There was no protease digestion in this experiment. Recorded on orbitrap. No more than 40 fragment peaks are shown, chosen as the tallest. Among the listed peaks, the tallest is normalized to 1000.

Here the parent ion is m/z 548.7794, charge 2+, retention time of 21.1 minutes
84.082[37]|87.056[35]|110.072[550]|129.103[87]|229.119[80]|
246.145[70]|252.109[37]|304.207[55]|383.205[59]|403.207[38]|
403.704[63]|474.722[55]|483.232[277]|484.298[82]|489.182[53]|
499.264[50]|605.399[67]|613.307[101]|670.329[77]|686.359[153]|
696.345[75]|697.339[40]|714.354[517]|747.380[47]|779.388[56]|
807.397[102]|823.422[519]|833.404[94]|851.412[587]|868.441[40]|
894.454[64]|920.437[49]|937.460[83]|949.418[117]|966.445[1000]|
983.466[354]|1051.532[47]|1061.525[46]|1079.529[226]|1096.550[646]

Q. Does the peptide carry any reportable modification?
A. No modifications to list.

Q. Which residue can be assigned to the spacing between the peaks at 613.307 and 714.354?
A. Spacing 101.047 -> threonine (T), residue mass 101.048.

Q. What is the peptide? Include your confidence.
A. RVNENTHNL (0.99)

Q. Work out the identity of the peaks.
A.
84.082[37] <none>|87.056[35] <immonium N>|110.072[550] <immonium H>|129.103[87] <none>|229.119[80] <y2-NH3>|
246.145[70] <y2>|252.109[37] <none>|304.207[55] <none>|383.205[59] <y3>|403.207[38] <none>|
403.704[63] <none>|474.722[55] <b8-NH3^2>|483.232[277] <b8^2>|484.298[82] <none>|489.182[53] <none>|
499.264[50] <b4>|605.399[67] <none>|613.307[101] <b5>|670.329[77] <none>|686.359[153] <a6>|
696.345[75] <b6-H2O>|697.339[40] <none>|714.354[517] <b6>|747.380[47] <none>|779.388[56] <none>|
807.397[102] <none>|823.422[519] <a7>|833.404[94] <b7-H2O>|851.412[587] <b7>|868.441[40] <none>|
894.454[64] <none>|920.437[49] <none>|937.460[83] <none>|949.418[117] <none>|966.445[1000] <none>|
983.466[354] <none>|1051.532[47] <none>|1061.525[46] <none>|1079.529[226] <none>|1096.550[646] <prec>

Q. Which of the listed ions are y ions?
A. y2 and y3.

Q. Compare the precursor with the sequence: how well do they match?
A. Taking 548.7783 as the calculated m/z, the error equals +1.9 ppm.

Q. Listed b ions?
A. b4, b5, b6, b7 and b8.

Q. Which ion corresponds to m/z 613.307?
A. m/z 613.307 represents b5, namely the first 5 residues (RVNEN), charge 1+.